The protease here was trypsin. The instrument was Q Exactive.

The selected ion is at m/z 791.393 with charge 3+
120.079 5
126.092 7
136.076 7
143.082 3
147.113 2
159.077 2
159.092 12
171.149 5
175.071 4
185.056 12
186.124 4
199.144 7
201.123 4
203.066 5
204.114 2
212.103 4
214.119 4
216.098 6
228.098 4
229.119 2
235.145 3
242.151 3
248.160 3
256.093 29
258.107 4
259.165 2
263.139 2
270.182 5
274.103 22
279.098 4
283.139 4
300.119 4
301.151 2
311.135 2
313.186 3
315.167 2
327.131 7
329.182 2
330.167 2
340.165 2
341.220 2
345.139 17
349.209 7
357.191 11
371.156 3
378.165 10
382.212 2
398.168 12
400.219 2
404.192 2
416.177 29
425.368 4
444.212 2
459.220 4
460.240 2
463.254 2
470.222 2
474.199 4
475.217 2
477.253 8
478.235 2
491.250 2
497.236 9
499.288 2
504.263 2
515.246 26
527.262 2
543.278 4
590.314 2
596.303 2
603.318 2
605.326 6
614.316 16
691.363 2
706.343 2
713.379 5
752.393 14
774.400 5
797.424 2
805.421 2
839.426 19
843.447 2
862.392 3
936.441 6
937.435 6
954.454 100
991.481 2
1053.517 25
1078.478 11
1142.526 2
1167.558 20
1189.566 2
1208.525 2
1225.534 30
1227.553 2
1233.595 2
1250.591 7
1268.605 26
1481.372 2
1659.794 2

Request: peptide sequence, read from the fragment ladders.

The precursor is at m/z 791.393, its charge is 3+, and its neutral mass is 2371.157 Da.

y-ion ladder, read starting at the C-terminus, from H2O plus a proton (19.018):
y1 147.113: +128.095 = K
y2 248.160: +101.047 = T
y3 349.209: +101.049 = T
y5 605.326: +256.117 = maybe Q + Q
y6 752.393: +147.067 = F
y7 839.426: +87.033 = S
y8 954.454: +115.028 = maybe D
y9 1053.517: +99.063 = V
y10 1167.558: +114.041 = N
y11 1268.605: +101.047 = T
y ion 1659.794: +391.189 = an open gap
Mass difference, last y ion to MH+: 712.37 = an open gap

b ions in order from the N-terminus, measured from a proton (1.007):
b2 203.066: +202.059 = tentatively A + M, or D + S, order unknown
b3 274.103: +71.037 = A
b4 345.139: +71.036 = A
b5 416.177: +71.038 = A
b6 515.246: +99.069 = V
b7 614.316: +99.070 = V
b8 713.379: +99.063 = V
b10 991.481: +278.102 = tentatively D + Y, or F + M, order unknown

Across the two ladders, b 991.481 to the complement of y 1268.605: 113.09 = L/I

Partial sequence: [gap 202.059]AAAVVV[gap 278.102]LTNV[gap 115.028]SF[gap 256.117]TTK. Mass does not tell L from I, so L stands for either.

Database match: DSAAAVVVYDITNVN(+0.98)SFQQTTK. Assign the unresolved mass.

202.059 = DS (calculated 202.059)
278.102 = YD (calculated 278.090)
115.028 = N(+0.98) (calculated 115.027)
256.117 = QQ (calculated 256.117)
Calculated mass 2371.154 Da; observed 2371.157 Da.

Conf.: 99%
Interpreted peaks: Imm-F 120.08; Imm-Y 136.08; int. AA 143.08; y1 147.11; int. SA 159.08; int. VV-CO 171.15; a2 175.07; b2-H2O 185.06; int. NV-CO 186.12; int. VV 199.14; int. DI-CO 201.12; b2 203.07; int. NV 214.12; int. TN 216.10; int. DI 229.12; int. VY-CO 235.15; int. AAV 242.15; y2 248.16; b3-H2O 256.09; int. VY 263.14; int. AVV 270.18; b3 274.10; int. YD 279.10; int. SAAA 301.15; int. AAAV 313.19; int. TNV 315.17; b4-H2O 327.13; int. ITN 329.18; int. DIT 330.17; int. AAVV 341.22; b4 345.14; y3 349.21; int. VYD 378.17; b5-H2O 398.17; int. FQQ 404.19; b5 416.18; int. DITN 444.21; int. QQTT 459.22; y4-NH3 460.24; int. VYDI 491.25; b6-H2O 497.24; b6 515.25; y9(2+) 527.26; b7-H2O 596.30; y5 605.33; b7 614.32; b8 713.38; y6 752.39; y7 839.43; y8-H2O 936.44; y8-NH3 937.44; y8 954.45; b10 991.48; y9 1053.52; y10 1167.56; y11-H2O 1250.59; y11 1268.61; y14 1659.79